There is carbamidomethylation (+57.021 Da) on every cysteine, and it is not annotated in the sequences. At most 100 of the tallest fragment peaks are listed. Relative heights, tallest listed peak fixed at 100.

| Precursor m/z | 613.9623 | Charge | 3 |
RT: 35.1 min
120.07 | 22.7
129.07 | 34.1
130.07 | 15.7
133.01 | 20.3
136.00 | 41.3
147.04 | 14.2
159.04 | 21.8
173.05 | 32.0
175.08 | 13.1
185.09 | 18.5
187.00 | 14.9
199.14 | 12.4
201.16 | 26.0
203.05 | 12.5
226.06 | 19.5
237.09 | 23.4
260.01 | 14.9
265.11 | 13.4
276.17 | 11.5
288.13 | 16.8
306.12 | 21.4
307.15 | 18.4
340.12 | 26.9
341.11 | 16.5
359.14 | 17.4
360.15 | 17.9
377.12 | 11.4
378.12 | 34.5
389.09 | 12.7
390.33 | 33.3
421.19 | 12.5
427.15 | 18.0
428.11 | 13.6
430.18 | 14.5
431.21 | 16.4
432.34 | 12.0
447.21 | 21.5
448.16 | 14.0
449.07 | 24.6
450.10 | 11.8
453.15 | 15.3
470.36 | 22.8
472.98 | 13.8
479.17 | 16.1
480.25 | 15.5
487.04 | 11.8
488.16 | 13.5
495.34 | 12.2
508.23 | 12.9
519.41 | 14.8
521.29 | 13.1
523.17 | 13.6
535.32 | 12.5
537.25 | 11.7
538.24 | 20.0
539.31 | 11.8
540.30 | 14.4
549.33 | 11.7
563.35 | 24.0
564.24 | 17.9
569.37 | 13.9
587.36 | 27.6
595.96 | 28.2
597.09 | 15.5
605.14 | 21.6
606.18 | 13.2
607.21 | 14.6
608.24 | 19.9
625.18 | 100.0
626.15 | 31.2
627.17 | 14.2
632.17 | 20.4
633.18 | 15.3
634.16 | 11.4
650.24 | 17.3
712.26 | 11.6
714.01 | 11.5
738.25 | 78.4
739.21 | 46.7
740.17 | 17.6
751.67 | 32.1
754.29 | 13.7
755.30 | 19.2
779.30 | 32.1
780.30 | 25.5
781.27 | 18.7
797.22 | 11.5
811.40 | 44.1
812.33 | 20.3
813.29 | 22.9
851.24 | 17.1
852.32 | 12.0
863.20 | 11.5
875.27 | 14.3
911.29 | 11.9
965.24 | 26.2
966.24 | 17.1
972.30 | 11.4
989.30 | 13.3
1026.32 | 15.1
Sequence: YTANLSPQNLISCCAK (99%)
Precursor error: -0.2 ppm
Intensity explained: 27%
Cleavages seen: 8 of 15
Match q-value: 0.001
Precursor neutral mass: 1838.865 Da
Order not shown by the fragments: Y1-T2, A3-S6, P7-N9, C14-A15
Ion assignments: y5+ (625.18), y6+ (738.25), y6+ iso1 (739.21), imm. Y (136.00), y3+ (378.12), y1-H2O+ (129.07), y5+ iso1 (626.15), y10++ (595.96), a2+ (237.09), y4+ (538.24), y3-H2O+ (360.15), b6+ (650.24), y5-H2O+ (607.21), y1+ (147.04), b2+ (265.11), b9++ (495.34)

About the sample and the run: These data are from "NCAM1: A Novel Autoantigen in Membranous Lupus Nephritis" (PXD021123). The sample was taken from Homo sapiens. Experimental condition: material: frozen kidney biopsy tissue; extract: IgG co-immunoprecipitation (protein G beads). Proteolysis was carried out with trypsin. Spectrometer: Orbitrap Fusion Lumos. Low-resolution MS/MS; allow 0.5 m/z on fragment masses.